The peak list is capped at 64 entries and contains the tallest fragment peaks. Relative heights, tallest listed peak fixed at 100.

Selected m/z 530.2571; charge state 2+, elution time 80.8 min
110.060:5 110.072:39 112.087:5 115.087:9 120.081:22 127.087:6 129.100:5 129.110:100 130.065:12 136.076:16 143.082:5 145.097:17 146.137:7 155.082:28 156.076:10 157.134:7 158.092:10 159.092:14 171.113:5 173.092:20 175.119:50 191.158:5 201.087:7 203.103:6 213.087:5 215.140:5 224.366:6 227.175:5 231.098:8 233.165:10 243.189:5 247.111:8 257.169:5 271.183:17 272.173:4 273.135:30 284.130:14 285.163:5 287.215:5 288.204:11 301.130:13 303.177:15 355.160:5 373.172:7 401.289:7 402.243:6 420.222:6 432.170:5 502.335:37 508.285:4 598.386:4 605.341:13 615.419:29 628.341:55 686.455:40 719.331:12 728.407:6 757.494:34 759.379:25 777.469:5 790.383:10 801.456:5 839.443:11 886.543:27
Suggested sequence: NWMPENIR
How sure: very high
PTMs: none | Error: +2.7 ppm | Bonds covered: 5 of 7 | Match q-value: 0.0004 | Protein: Neuropilin-1 (NRP1, O14786) | Neutral mass: 1058.500 Da
Annotation: 112.087 = Imm-R-NH3, 158.092 = y1-NH3, 159.092 = Imm-W, 175.119 = y1, 273.135 = a2, 288.204 = y2, 301.130 = b2, 402.243 = y3, 432.170 = b3, 628.341 = y5, 759.379 = y6

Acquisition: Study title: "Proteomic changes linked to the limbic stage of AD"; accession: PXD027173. Sample origin: Homo sapiens. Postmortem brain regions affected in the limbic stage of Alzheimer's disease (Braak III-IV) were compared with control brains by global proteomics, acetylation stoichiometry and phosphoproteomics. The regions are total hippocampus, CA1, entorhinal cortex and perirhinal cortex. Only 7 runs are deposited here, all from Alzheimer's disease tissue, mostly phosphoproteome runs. Experimental condition: material: brain tissue, entorhinal cortex; clinical group: Alzheimer's disease (Braak stage III-IV); extract: NAS-d3 chemical acetylation, unenriched peptides (global proteome and acetylome). Protease used: trypsin. Peptides were fragmented with HCD and the spectra were recorded on Q Exactive HF.